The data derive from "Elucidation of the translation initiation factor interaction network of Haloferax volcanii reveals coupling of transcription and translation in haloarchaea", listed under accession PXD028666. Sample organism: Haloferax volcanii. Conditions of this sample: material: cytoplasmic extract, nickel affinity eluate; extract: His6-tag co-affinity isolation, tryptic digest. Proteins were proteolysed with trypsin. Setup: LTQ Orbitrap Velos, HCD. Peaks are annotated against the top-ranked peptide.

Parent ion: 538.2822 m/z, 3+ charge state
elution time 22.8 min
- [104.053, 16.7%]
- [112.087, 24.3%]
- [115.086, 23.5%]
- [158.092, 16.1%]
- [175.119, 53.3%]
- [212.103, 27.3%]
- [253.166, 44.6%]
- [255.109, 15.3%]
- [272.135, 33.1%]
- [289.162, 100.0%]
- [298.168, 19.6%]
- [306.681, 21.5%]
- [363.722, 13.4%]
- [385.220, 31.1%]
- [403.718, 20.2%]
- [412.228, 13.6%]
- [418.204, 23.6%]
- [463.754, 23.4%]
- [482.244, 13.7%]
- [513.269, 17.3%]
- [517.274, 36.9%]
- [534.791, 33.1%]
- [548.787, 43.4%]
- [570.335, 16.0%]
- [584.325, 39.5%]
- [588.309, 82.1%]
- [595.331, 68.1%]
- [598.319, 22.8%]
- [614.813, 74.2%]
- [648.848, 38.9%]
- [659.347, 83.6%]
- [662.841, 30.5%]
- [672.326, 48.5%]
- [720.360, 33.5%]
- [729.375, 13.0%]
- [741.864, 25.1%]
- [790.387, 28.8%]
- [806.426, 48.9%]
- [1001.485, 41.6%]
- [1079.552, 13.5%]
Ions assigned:
y2: 289.162
y6: 659.347
y5: 588.309
y11^2: 614.813
b5-17: 595.331
y1: 175.119
b7-17: 806.426
y12^2: 672.326
b2-17: 253.166
b10^2: 548.787
y9: 1001.485
y4: 517.274
y2-17: 272.135
b3: 385.220
b12^2: 662.841
y7: 790.387
int. PN: 212.103
y13-17^2: 741.864
imm R-17: 112.087
y3: 418.204
b11^2: 598.319
b5^2: 306.681
b7-17^2: 403.718
b5-17^2: 298.168
b9^2: 513.269
imm M: 104.053
y1-17: 158.092
b7^2: 412.228
Proposed peptides: {"LRDARPNMAAVENR": "99%"}
Chemical formula: C65H113N25O21S | Precursor mass error: -1.0 ppm | Explained intensity: 80% | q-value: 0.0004 | Organism: Haloferax volcanii